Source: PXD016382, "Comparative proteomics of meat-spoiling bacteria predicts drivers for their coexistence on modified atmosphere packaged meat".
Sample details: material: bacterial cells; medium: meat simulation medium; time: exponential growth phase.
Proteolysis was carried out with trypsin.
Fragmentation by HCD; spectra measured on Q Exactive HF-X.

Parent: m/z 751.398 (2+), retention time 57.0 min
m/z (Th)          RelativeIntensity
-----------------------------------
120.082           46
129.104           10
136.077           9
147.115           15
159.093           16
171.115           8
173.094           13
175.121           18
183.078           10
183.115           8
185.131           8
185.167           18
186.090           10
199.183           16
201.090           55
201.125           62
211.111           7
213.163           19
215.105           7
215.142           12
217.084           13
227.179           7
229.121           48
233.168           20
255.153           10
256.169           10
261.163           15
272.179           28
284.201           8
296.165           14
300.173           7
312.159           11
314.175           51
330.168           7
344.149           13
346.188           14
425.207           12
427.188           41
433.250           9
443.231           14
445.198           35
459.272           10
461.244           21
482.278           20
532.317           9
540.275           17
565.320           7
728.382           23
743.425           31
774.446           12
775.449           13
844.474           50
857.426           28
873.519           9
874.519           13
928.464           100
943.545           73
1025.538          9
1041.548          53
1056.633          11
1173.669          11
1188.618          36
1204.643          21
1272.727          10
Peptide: EALFIAEYNLYR
Estimated probability: 99%
Calculated monoisotopic mass: 1500.7613 Da | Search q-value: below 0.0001 | Order taken from the database: E1-A2, N9-Y11
Peak annotations: 120.082 Imm-F; 136.077 Imm-Y; 173.094 a2; 175.121 y1; 183.078 b2-H2O; 201.090 b2; 296.165 b3-H2O; 314.175 b3; 433.250 a4; 443.231 b4-H2O; 461.244 b4; 565.320 y4; 728.382 y5; 857.426 y6; 928.464 y7; 1041.548 y8; 1188.618 y9
Apparently also in the isolation window: DIDTIVTGNILGNR (2+), giving 229.121 b2; 344.149 b3; 346.188 y3; 445.198 b4; 459.272 y4; 743.425 y7; 844.474 y8; 943.545 y9; 1056.633 y10